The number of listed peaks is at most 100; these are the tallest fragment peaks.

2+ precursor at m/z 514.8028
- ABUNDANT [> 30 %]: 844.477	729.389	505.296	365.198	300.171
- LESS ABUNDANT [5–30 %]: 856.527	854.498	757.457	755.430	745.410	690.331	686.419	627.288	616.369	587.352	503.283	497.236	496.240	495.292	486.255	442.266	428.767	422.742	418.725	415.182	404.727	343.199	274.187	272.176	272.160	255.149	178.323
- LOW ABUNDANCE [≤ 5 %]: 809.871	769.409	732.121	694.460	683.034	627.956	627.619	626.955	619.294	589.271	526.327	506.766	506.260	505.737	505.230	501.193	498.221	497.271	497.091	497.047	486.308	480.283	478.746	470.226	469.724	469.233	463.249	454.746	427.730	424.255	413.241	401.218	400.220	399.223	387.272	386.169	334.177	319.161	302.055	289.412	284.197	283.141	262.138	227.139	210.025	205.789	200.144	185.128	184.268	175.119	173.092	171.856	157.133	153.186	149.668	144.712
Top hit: AIVEINELK (98%)
PTMs: none
Elemental formula: C46H81N11O15
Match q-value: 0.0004
Residues whose order the peaks leave open: A1-I2, N6-E7, L8-K9
Assignments: 844.477 -> y_7 | 300.171 -> y_5-NH3++ | 745.410 -> y_6 | 422.742 -> y_7++ | 486.255 -> y_4-NH3 | 503.283 -> y_4 | 616.369 -> y_5 | 157.133 -> a_2 | 185.128 -> b_2 | 413.241 -> b_4 | 769.409 -> b_7 | 284.197 -> b_3 | 526.327 -> b_5

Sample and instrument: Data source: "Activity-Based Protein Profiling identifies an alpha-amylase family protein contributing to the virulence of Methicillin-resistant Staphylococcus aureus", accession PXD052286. The sample was sourced from Staphylococcus aureus. Activity-based protein profiling was used to find active retaining glycosidases in methicillin-resistant Staphylococcus aureus as possible drug targets. Live USA300 JE2 cells were labelled with a cocktail of three biotinylated glycosidase probes or with DMSO vehicle, in three biological replicates, and the probe-bound proteins were enriched on streptavidin and identified by LC-MS/MS. Candidate enzymes were then tested by CRISPRi silencing for growth, biofilm formation and virulence. Conditions of this sample: strain: USA300 JE2; material: cells; medium: tryptic soy agar with 100 mM MgCl2; time: 24 h growth; extract: streptavidin enrichment of probe-labelled proteins. Digestion enzyme: trypsin. Acquisition: CID on LTQ Orbitrap.